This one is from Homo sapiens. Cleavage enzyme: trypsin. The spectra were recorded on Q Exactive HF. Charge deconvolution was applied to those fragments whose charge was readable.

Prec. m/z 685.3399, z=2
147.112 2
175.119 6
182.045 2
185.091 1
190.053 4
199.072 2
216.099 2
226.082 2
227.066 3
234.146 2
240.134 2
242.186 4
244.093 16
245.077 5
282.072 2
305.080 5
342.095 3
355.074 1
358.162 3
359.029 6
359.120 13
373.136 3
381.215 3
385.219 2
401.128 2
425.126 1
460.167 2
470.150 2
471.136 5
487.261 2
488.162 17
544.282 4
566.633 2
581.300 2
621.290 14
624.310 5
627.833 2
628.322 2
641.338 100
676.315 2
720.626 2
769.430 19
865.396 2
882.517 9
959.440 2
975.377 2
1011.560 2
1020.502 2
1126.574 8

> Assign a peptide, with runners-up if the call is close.
DQDELKPGPTNR (0.99)

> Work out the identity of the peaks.
y6 = 641.338; y7 = 769.430; b4 = 488.162; b2 = 244.093; b3 = 359.120; y8 = 882.517; y10 = 1126.574; y1 = 175.119; int. DE = 245.077; y6-NH3 = 624.310; b4-NH3 = 471.136; int. LK = 242.186; y5 = 544.282; int. DEL = 358.162; b2-NH3 = 227.066; b3-NH3 = 342.095; int. QDE = 373.136; y9 = 1011.560; y11++ = 627.833; a4 = 460.167; y7++ = 385.219; a2 = 216.099; b8-H2O = 865.396; b2-H2O = 226.082; y4 = 487.261; b4-H2O = 470.150

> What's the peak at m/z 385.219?
The signal at m/z 385.219 is annotated y7++: the last 7 residues (KPGPTNR), charge 2+.

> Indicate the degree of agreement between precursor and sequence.
Error in ppm: +1.4 (calculated m/z 685.3390).

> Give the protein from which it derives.
Scaffold attachment factor B2 (SAFB2, Q14151), residues 546 to 557.